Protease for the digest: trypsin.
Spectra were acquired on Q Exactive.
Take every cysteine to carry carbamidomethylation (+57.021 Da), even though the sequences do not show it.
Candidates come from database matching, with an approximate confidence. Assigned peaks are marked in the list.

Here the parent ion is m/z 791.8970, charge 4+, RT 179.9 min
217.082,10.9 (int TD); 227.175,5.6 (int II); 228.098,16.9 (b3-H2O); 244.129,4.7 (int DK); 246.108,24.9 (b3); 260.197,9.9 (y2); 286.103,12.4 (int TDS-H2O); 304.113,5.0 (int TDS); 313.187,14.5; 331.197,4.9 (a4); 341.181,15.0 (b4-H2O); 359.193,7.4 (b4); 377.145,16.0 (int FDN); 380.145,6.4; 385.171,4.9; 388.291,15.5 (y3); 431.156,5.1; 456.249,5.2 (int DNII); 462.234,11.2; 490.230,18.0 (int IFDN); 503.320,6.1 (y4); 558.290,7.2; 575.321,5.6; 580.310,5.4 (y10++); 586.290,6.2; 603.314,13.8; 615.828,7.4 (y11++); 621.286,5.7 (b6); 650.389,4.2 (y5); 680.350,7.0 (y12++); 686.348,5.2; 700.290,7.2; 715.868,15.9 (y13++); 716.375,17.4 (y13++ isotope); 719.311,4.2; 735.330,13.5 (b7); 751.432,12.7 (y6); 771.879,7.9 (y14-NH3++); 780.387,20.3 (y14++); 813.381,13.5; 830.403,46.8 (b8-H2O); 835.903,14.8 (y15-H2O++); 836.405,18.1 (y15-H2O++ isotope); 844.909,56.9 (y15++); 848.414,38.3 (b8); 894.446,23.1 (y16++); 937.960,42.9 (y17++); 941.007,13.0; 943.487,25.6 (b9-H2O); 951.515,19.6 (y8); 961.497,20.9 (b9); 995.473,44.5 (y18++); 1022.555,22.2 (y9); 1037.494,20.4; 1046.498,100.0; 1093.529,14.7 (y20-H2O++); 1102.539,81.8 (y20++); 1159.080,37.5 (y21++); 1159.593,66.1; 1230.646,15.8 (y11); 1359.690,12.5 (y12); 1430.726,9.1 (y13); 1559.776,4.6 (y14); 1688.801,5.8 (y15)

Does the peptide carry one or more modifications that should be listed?
No reportable modification.

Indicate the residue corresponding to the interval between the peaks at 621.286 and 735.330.
Observed difference: 114.044. Matching residue: asparagine (N). Residue mass: 114.043.

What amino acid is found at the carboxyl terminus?
Lysine (K)

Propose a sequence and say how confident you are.
SGTIFDNIIITDSVEEAEAHAAETFDKLK
Confidence in the match: 0.99

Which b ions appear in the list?
b3, b4, b6, b7, b8 and b9.